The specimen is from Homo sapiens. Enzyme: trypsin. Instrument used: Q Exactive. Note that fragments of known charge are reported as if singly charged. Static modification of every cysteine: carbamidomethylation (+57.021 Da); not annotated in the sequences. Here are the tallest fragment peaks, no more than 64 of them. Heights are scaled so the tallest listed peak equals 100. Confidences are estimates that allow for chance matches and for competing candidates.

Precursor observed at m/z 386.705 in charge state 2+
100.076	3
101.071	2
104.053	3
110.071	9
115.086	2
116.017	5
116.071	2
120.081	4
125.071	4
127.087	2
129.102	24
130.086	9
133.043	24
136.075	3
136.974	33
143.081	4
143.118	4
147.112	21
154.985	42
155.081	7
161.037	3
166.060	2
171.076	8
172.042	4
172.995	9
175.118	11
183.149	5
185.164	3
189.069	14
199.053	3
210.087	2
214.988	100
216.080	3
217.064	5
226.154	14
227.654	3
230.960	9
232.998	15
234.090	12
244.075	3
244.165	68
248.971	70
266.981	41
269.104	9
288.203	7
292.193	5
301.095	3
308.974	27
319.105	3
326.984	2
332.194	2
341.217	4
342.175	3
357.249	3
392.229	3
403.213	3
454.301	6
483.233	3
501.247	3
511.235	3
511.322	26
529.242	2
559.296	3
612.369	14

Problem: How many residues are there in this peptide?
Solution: 7 amino acid residues.

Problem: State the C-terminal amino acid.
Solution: K, that is, lysine.

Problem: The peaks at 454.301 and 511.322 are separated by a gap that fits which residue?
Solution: A residue mass of 57.021, that of glycine (G), matches the observed gap of 57.021.

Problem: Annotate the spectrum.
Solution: y1 +K (147.112), y2 +P (244.165), y3 +L (357.249), y4 +P (454.301), y4 2+ (227.654), y5 +G (511.322), y6 +T (612.369), b3 +CTG (319.105), b5 +PL (529.242), y1-H2O (129.102), y1-NH3 (130.086), y2-H2O (226.154), b2-H2O (244.075), b3-H2O (301.095), b5-H2O (511.235), a1 (133.043), a2 (234.090), a5 (501.247)

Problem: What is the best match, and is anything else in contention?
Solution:
1) CTGPLPK, 99%

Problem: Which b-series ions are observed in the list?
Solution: b3 and b5.

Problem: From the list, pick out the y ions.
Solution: y1, y2, y3, y4, y5 and y6.

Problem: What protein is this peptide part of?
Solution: Sorting nexin-9 (SNX9, Q9Y5X1), residues 427 to 433.

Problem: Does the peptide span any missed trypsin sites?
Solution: It has none.